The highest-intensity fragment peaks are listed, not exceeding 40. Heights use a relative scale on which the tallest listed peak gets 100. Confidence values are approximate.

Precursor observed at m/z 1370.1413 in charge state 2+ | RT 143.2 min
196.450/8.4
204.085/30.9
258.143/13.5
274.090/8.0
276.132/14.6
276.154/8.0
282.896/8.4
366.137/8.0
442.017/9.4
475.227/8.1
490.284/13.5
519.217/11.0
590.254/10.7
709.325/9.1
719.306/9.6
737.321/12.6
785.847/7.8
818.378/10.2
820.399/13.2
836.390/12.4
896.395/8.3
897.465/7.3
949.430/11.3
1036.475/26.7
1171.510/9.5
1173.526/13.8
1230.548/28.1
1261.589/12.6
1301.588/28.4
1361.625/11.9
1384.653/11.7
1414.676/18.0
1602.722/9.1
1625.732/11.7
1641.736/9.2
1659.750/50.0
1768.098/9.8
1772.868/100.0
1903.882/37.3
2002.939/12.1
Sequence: AFGAGADFVMLGGMLAGHSESGGETIEK (almost certain, 99%)
Modifications: none | Calculated monoisotopic mass: 2738.2680 Da | Error: +0.0 ppm | Share of listed intensity explained: 60%
Assigned peaks:
196.450/8.4 [?]
204.085/30.9 [?]
258.143/13.5 [y2-H2O]
274.090/8.0 [?]
276.132/14.6 [b3]
276.154/8.0 [y2]
282.896/8.4 [?]
366.137/8.0 [?]
442.017/9.4 [?]
475.227/8.1 [b6]
490.284/13.5 [y4]
519.217/11.0 [?]
590.254/10.7 [b7]
709.325/9.1 [a8]
719.306/9.6 [b8-H2O]
737.321/12.6 [b8]
785.847/7.8 [?]
818.378/10.2 [b9-H2O]
820.399/13.2 [y8]
836.390/12.4 [b9]
896.395/8.3 [?]
897.465/7.3 [?]
949.430/11.3 [y9]
1036.475/26.7 [y10]
1171.510/9.5 [?]
1173.526/13.8 [y11]
1230.548/28.1 [y12]
1261.589/12.6 [?]
1301.588/28.4 [y13]
1361.625/11.9 [precursor-NH3(2+)]
1384.653/11.7 [?]
1414.676/18.0 [y14]
1602.722/9.1 [y16]
1625.732/11.7 [?]
1641.736/9.2 [y17-H2O]
1659.750/50.0 [y17]
1768.098/9.8 [?]
1772.868/100.0 [?]
1903.882/37.3 [y19]
2002.939/12.1 [y20]

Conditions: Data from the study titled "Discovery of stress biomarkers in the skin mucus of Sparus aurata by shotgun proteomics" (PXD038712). The sample analysed here came from Sparus aurata. The sample: material: skin mucus; treatment: hypoxia. The proteins had been digested by trypsin. Acquired on Q Exactive.